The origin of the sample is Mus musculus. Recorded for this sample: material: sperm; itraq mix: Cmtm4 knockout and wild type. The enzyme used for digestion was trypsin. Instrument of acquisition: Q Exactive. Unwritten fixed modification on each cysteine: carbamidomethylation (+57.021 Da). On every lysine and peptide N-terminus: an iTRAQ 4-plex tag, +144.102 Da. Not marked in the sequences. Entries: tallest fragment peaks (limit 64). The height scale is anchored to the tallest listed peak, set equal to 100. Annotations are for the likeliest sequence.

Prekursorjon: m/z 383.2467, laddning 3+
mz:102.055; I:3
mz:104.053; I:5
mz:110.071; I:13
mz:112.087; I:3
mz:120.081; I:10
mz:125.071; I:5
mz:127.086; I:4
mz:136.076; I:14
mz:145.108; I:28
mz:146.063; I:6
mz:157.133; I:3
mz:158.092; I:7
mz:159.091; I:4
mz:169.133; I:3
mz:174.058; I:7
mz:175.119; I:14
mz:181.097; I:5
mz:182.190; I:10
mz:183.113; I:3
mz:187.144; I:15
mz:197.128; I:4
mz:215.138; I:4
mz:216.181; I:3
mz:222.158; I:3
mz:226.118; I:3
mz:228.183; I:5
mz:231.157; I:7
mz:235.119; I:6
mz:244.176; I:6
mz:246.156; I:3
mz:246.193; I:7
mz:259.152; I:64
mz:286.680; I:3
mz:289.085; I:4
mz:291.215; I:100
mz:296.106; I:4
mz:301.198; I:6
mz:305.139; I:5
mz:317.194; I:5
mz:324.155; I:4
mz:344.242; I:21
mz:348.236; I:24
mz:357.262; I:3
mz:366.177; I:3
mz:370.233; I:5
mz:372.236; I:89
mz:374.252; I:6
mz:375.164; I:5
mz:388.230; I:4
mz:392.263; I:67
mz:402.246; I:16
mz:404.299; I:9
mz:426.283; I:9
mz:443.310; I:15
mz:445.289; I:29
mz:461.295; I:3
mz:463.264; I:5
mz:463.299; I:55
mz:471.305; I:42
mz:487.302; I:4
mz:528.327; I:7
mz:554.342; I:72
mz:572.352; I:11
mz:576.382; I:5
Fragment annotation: {"y1": 291.215, "y2": 392.263, "y3": 463.299, "y4": 576.382, "b1": 259.152, "b2": 372.236, "b3": 471.305, "b4": 572.352, "y2-H2O": 374.252, "y3-H2O": 445.289, "b4-H2O": 554.342, "a1": 231.157, "a2": 344.242, "a3": 443.310, "internal TI-CO": 187.144, "internal TI-H2O": 197.128, "internal TI": 215.138, "cleaved tag": 145.108}
Putative peptide: NLVTIATK
Estimated probability: 99%
Modified residues: only the fixed ones | Elemental formula: C46[13C]6H94N12[15N]2O14 | Calculated mass: 1146.7216 Da | Matched intensity: 69% | Cleavages seen: 7 of 7 | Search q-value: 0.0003 | Species: Mus musculus